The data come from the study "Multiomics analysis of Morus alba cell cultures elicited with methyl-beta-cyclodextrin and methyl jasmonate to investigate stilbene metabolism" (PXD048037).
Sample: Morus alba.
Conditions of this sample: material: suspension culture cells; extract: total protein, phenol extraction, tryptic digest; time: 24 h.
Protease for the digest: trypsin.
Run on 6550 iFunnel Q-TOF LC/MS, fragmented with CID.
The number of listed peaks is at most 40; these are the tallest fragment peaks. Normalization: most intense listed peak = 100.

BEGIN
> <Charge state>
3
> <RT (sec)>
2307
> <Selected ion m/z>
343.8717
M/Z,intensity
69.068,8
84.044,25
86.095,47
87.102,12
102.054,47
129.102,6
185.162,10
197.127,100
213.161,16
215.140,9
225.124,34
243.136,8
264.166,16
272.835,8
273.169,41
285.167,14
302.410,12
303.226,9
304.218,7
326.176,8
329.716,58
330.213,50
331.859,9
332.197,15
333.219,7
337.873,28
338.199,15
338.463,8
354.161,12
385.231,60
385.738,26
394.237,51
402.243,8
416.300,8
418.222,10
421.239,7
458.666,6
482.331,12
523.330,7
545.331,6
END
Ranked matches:
  ELELEIKR: moderate
Precursor neutral mass: 1028.593 Da
Labelled peaks: {"y6-H2O^2": 385.231, "y5^2": 329.716, "y6^2": 394.237, "immonium L/I": 86.095, "a1": 102.054, "y4^2": 273.169, "b2-H2O": 225.124, "parent-H2O^3": 337.873, "immonium E-H2O": 84.044, "y4-H2O^2": 264.166, "parent-NH3^3": 338.199, "b3-H2O": 354.161, "a2": 215.140, "b2": 243.136, "y3": 416.300, "y4": 545.331}